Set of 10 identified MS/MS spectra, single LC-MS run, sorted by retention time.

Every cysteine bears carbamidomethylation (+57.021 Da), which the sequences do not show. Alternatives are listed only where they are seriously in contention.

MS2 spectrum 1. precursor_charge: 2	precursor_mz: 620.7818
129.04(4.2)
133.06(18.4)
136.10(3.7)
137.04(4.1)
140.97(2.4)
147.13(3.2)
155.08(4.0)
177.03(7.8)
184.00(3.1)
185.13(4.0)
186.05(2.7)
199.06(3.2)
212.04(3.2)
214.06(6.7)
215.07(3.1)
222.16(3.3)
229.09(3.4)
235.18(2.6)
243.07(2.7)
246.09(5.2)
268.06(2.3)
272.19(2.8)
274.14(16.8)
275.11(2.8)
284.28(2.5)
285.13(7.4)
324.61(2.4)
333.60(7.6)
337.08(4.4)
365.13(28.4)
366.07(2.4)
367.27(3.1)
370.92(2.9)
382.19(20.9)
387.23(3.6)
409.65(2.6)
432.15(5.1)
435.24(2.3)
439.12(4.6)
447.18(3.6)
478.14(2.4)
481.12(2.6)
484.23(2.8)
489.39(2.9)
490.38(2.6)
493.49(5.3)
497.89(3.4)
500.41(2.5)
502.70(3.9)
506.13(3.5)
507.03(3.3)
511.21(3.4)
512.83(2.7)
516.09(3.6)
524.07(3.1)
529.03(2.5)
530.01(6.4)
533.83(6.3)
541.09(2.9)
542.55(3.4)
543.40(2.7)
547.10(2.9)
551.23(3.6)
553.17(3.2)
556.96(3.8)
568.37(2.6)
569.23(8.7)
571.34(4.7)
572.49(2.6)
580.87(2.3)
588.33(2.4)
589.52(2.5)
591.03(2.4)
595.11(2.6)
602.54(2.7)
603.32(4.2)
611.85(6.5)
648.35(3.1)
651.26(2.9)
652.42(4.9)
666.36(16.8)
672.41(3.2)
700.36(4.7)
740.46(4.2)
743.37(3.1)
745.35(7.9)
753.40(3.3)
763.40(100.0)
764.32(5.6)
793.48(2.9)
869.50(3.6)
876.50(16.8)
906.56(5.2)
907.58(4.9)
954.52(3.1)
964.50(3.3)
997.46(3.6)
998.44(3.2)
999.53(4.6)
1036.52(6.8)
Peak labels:
185.13	y1
272.19	y2
365.13	b3
366.07	b3 iso1
382.19	y6^2
432.15	y3
551.23	y4-H2O
569.23	y4
648.35	y5-H2O
666.36	y5
672.41	b6
745.35	y6-H2O
763.40	y6
764.32	y6 iso1
876.50	y7
1036.52	y8
Match: GFCLPPHCSR[+10.0083] (prob. 99%)

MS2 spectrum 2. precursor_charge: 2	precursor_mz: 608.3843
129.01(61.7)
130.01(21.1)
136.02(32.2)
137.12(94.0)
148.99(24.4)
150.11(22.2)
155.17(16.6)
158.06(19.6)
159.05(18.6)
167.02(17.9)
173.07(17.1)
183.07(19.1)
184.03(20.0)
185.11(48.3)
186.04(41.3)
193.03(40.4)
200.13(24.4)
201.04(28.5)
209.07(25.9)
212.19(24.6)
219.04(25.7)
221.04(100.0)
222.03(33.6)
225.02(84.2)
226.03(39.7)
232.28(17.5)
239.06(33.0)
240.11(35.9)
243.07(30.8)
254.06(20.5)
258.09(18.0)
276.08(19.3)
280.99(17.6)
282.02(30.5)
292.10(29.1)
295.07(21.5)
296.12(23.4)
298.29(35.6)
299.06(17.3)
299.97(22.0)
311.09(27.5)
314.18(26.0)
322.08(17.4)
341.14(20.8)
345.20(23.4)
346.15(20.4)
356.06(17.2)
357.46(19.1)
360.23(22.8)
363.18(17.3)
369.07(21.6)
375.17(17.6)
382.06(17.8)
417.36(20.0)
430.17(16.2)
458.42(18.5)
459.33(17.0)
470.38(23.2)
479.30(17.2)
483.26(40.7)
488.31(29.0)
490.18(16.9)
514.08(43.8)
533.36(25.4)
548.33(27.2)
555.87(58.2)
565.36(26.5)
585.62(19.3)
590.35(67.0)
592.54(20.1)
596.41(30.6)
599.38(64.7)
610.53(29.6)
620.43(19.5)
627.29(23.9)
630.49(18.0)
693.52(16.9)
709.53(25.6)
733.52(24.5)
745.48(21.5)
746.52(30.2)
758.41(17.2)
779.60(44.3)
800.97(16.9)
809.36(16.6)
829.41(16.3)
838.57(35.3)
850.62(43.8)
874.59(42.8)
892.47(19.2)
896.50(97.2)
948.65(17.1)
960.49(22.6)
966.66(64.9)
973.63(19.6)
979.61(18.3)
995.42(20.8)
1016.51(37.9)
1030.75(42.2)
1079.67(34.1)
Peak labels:
137.12	y1-H2O
155.17	y1
232.28	b2-H2O
254.06	y2
360.23	b3-H2O
479.30	a4
483.26	y4
490.18	b4-NH3
596.41	y5
599.38	prec-H2O^2
620.43	b5
709.53	y6
733.52	b6
838.57	y7
966.66	y8
1079.67	y9
Match: K[+8.0142]IQEILTQVK[+8.0142] (prob. 90%)

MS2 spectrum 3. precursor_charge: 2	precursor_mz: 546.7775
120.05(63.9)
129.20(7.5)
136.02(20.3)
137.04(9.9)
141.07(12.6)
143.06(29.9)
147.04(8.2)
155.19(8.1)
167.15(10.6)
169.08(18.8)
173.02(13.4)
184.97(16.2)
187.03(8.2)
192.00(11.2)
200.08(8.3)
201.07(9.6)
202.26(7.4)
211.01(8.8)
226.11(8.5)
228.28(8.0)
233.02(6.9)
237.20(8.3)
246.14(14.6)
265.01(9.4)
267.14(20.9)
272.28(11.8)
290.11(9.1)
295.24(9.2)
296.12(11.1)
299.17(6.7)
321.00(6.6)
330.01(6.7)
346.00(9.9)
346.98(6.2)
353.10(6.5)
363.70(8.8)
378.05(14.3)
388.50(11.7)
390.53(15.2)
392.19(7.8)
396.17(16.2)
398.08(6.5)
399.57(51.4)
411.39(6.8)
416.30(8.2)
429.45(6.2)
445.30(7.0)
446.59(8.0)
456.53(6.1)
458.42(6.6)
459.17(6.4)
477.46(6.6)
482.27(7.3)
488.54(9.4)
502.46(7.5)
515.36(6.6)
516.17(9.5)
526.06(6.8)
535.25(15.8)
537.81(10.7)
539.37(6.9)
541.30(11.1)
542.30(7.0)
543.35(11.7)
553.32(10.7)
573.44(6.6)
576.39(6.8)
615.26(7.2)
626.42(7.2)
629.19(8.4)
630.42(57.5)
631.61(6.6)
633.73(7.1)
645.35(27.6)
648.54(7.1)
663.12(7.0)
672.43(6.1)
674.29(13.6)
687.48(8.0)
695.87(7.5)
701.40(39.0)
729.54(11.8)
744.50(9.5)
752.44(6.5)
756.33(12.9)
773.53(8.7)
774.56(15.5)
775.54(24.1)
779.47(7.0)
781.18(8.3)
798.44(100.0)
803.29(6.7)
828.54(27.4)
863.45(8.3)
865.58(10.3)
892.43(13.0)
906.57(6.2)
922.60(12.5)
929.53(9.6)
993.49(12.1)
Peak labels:
167.15	y1-H2O
184.97	y1
267.14	a2
272.28	y4^2
295.24	b2
299.17	y2
392.19	b3
396.17	y3
399.57	y7^2
445.30	b4-H2O
537.81	prec-H2O^2
543.35	y4
630.42	y5
631.61	y5 iso1
701.40	y6
798.44	y7
Match: FFPASFPNR[+10.0083] (prob. 99%)

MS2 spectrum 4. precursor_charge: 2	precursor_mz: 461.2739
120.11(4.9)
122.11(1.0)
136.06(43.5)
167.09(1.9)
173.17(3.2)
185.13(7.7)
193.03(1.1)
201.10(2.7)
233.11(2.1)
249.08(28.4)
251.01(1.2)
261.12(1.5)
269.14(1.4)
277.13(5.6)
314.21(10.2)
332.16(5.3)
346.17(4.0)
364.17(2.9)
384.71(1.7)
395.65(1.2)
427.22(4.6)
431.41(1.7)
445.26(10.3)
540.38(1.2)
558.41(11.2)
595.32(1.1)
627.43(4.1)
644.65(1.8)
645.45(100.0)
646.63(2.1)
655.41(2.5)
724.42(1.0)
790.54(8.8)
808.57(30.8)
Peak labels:
120.11	immonium F
136.06	immonium Y
185.13	y1
249.08	a2
277.13	b2
314.21	y2-H2O
332.16	y2
346.17	b3-H2O
364.17	b3
427.22	y3-H2O
445.26	y3
558.41	y4
627.43	y5-H2O
645.45	y5
646.63	y5 iso1
790.54	y6-H2O
808.57	y6
Match: LYSLLFR[+10.0083] (prob. 99%)

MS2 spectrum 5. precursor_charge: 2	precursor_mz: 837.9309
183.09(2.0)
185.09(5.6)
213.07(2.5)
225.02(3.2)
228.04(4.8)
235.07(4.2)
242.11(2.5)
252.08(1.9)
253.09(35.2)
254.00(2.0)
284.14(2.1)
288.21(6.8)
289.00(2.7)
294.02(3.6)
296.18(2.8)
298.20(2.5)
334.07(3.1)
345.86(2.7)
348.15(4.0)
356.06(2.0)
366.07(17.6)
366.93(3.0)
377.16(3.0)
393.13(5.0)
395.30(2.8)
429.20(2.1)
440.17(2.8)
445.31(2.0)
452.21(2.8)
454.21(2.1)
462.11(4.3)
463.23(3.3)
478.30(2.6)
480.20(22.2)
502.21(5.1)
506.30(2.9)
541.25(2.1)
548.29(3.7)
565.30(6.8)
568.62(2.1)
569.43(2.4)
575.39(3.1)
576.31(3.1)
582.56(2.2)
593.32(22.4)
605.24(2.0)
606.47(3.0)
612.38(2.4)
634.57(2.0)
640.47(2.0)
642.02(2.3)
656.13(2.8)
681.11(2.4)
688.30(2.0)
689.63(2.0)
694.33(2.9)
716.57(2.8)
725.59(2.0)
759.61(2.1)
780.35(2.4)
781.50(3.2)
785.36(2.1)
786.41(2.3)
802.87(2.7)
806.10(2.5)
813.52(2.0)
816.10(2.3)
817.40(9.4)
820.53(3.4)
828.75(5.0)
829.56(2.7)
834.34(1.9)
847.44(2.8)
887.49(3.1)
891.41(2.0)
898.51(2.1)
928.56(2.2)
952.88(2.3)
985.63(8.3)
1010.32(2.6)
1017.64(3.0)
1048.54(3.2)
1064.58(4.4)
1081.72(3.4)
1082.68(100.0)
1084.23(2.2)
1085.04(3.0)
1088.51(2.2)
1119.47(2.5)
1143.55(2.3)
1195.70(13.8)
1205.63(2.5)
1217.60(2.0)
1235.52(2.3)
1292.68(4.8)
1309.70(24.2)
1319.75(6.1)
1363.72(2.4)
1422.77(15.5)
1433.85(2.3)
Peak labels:
185.09	y1
225.02	a2
235.07	b2-H2O
253.09	b2
298.20	y2
348.15	b3-H2O
366.07	b3
366.93	b3 iso1
395.30	y3
452.21	a4
480.20	b4
565.30	a5
575.39	b5-H2O
593.32	b5
694.33	y6
781.50	y7
928.56	y8
985.63	y9
1064.58	y10-H2O
1082.68	y10
1195.70	y11
1292.68	y12-NH3
1309.70	y12
1422.77	y13
Match: DHINLPGFSGQNPLR[+10.0083] (prob. 99%)

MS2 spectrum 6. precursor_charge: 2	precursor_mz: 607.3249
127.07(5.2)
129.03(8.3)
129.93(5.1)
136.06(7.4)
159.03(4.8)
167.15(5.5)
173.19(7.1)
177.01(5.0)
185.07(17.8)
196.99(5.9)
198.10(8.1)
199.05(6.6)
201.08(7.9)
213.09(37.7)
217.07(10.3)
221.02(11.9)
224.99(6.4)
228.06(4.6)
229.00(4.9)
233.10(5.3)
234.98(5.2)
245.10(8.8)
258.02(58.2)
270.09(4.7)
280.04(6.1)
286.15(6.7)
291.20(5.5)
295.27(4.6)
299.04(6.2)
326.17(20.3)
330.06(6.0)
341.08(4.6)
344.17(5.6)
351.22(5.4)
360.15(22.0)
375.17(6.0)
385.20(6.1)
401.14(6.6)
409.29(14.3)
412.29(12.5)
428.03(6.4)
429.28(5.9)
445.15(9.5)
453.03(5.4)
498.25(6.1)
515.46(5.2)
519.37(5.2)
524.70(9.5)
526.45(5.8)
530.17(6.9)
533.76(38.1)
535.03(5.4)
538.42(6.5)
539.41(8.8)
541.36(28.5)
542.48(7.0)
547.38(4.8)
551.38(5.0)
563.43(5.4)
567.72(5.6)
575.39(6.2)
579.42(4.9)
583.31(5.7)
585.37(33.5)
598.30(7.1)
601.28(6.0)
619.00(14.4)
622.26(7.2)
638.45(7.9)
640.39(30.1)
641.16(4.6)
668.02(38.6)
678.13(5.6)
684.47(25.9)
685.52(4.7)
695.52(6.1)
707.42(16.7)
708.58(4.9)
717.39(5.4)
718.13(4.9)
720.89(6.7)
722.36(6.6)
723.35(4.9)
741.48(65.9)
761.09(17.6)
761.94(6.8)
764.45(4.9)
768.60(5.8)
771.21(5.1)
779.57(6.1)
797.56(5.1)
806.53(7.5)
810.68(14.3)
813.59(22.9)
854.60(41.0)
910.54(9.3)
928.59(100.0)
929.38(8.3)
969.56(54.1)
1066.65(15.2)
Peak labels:
167.15	y1-H2O
185.07	y1
217.07	a2
245.10	b2
360.15	b3
412.29	y3
533.76	y9^2
541.36	y4
542.48	y4 iso1
640.39	y5
741.48	y6
854.60	y7
969.56	y8
1066.65	y9
Match: FPDLTVELNR[+10.0083] (prob. 99%)

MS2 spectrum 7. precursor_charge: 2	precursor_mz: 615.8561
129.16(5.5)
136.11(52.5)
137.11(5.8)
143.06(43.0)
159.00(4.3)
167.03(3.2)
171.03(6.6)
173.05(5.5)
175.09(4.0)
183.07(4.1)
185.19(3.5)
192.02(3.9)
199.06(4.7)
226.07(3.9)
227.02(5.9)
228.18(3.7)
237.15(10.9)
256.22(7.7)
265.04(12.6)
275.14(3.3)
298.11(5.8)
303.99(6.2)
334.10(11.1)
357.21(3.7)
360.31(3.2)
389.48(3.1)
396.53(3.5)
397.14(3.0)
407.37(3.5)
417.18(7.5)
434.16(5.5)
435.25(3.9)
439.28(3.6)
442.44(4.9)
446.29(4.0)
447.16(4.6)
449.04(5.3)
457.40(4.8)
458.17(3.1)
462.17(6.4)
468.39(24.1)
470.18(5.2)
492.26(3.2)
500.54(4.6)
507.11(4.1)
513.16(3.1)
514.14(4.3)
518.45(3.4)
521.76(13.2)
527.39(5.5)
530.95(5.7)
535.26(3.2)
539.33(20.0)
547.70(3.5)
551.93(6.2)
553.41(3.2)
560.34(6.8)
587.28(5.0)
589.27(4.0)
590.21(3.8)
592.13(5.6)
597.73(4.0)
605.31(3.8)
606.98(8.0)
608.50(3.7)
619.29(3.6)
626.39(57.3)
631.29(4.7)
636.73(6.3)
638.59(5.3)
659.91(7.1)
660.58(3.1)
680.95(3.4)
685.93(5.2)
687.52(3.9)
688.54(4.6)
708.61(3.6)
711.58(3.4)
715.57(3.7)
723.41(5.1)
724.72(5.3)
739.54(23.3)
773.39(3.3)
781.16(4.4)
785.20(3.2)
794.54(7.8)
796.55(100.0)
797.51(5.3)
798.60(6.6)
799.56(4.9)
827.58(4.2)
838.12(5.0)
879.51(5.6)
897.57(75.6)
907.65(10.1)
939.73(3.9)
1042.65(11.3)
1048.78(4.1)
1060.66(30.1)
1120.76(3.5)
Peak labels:
136.11	immonium Y
143.06	a2
185.19	y1
334.10	b3
417.18	b4-H2O
468.39	y4
492.26	b5
521.76	y10-H2O^2
539.33	y5
605.31	b6
606.98	prec-H2O^2
608.50	y6-H2O
626.39	y6
739.54	y7
796.55	y8
797.51	y8 iso1
879.51	y9-H2O
897.57	y9
1042.65	y10-H2O
1060.66	y10
Match: GIYTGLSAGLLR[+10.0083] (prob. 99%)

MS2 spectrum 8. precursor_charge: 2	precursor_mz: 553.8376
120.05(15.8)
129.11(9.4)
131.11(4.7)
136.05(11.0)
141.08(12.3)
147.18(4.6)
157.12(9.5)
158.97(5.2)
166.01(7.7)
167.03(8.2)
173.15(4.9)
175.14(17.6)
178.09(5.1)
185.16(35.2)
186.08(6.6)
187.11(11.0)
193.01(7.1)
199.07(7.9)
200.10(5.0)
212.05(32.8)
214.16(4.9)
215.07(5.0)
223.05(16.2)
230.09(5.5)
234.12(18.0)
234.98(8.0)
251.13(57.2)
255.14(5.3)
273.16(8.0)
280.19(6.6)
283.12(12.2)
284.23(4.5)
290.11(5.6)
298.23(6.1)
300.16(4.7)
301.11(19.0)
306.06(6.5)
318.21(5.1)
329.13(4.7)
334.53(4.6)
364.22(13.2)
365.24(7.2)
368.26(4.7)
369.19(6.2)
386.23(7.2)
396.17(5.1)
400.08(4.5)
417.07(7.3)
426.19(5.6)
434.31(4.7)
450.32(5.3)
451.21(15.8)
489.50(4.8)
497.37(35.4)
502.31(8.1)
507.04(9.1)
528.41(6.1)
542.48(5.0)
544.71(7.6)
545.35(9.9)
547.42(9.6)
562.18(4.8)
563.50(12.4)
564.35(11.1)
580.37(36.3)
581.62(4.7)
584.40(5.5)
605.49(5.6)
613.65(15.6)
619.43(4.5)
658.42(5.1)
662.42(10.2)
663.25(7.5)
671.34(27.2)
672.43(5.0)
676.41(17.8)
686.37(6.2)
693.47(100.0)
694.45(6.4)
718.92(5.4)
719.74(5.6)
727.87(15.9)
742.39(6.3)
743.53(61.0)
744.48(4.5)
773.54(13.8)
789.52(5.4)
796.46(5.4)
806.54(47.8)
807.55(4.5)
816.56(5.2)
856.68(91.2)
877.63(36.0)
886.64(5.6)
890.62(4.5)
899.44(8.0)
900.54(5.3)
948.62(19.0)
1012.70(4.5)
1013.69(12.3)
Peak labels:
120.05	immonium F
185.16	y1
223.05	a2
234.12	b2-NH3
251.13	b2
280.19	y2-H2O
298.23	y2
364.22	b3
497.37	y8^2
686.37	y5
743.53	y6
744.48	y6 iso1
856.68	y7
Match: LHLGFIQIR[+10.0083] (prob. 99%)

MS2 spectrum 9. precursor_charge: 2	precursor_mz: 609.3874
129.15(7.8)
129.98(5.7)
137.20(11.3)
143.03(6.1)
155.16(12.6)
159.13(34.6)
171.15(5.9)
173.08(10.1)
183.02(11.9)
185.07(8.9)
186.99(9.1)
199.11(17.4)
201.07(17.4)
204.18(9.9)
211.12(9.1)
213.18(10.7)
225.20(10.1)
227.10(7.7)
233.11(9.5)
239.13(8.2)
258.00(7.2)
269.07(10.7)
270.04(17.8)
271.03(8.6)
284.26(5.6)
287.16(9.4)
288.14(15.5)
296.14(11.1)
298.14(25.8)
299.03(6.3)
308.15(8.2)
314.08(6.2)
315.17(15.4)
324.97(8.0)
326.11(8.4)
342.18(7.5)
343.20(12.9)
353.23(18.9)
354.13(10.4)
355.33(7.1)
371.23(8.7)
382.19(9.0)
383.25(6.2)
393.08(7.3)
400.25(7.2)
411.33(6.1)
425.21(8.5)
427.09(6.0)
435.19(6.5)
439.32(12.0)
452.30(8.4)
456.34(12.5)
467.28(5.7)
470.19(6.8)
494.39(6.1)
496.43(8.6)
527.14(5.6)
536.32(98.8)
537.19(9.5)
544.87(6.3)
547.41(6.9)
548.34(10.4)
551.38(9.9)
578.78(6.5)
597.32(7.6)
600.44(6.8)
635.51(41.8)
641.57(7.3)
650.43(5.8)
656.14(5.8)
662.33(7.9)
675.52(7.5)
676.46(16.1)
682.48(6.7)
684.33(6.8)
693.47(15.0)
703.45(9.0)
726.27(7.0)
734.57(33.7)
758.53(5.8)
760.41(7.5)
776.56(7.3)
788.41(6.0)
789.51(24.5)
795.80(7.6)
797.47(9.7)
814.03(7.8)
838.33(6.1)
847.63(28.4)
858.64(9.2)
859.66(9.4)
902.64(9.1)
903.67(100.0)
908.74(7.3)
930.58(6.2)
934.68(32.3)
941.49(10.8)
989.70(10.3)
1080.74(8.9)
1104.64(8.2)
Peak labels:
137.20	y1-H2O
155.16	y1
171.15	b2
284.26	b3
353.23	b4-H2O
371.23	b4
382.19	y4
439.32	y5
456.34	a5
536.32	y6
537.19	y6 iso1
600.44	prec-H2O^2
635.51	y7
682.48	b7
734.57	y8
847.63	y9
934.68	y10
1104.64	y12
Match: LGLSLVVPGGGIK[+8.0142] (prob. 99%)

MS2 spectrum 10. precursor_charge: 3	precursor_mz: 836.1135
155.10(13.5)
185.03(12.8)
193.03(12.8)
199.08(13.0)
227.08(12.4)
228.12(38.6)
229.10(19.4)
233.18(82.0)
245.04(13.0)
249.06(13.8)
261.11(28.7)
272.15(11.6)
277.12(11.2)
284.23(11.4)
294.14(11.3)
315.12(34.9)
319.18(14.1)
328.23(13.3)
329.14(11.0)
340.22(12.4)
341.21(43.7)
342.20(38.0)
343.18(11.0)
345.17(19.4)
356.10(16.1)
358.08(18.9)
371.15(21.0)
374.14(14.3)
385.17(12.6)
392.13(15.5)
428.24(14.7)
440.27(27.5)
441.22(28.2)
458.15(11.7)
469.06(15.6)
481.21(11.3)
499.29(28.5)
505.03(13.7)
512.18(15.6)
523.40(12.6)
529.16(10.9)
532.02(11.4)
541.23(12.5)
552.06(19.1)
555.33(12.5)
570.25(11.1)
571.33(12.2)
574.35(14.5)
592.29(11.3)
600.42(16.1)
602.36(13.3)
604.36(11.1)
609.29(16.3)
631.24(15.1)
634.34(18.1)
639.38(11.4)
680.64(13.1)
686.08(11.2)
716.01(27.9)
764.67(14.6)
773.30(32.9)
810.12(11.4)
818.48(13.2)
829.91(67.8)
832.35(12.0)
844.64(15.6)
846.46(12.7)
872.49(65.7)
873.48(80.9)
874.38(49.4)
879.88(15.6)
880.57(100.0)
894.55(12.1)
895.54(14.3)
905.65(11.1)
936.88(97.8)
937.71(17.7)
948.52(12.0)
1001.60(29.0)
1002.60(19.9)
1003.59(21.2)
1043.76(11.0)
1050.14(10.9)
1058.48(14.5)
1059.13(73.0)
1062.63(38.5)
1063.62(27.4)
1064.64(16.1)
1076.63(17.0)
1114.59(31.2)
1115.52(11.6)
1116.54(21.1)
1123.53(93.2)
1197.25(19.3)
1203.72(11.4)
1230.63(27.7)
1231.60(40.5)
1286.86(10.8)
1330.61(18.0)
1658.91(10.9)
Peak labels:
155.10	y1
233.18	a2
261.11	b2
315.12	y2
428.24	y3
481.21	y4-H2O or b8^2
499.29	y4
505.03	b4
552.06	y9^2
602.36	y10^2
634.34	b5
716.01	y12^2
773.30	y13^2
829.91	y14^2
880.57	y15^2
936.88	y16^2
1001.60	y17^2
1058.48	b9-H2O
1059.13	y18^2
1076.63	b9
1114.59	y19-H2O^2
1123.53	y19^2
1197.25	y20^2
1203.72	y10
1658.91	y14
Match: LFEDELTLDNLTR[+10.0083]PQLVALCK[+8.0142] (prob. 99%)

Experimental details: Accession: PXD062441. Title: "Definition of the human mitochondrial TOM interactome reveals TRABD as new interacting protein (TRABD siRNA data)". Species of origin: Homo sapiens. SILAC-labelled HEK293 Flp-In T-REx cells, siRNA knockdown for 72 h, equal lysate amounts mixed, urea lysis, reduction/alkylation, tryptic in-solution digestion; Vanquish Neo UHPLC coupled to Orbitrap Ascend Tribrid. Protein cleavage by trypsin. The instrument was Orbitrap Ascend, and the fragmentation method was HCD. MS2 resolution: low (0.5 m/z tolerance).